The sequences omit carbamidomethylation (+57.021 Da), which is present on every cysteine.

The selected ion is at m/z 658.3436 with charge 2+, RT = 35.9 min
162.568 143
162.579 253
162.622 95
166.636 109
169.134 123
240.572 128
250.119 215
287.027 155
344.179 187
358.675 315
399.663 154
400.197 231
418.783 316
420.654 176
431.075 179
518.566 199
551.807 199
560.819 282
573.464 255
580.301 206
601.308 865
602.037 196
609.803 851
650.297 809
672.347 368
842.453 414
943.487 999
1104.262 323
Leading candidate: LMQTGLAPNTNR
Assignment confidence: high
Modified residues: none | Molecular formula: C54H94N18O18S | Intensity explained: 30% | Backbone bonds with an ion: 4 of 11 | From protein: Uncharacterized protein LOC113107033 (LOC113107033, A0A6P6PVZ9) | Residues: 172-183
Labelled peaks: 601.308 [y5] | 672.347 [y6] | 842.453 [y8] | 943.487 [y9]

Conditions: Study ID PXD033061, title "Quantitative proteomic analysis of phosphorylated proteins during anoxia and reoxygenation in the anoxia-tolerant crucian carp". Sample species: Carassius carassius. Conditions of this sample: material: brain; extract: phosphopeptides (TiO2 enrichment). For digestion, trypsin was used. Data acquired on Q Exactive.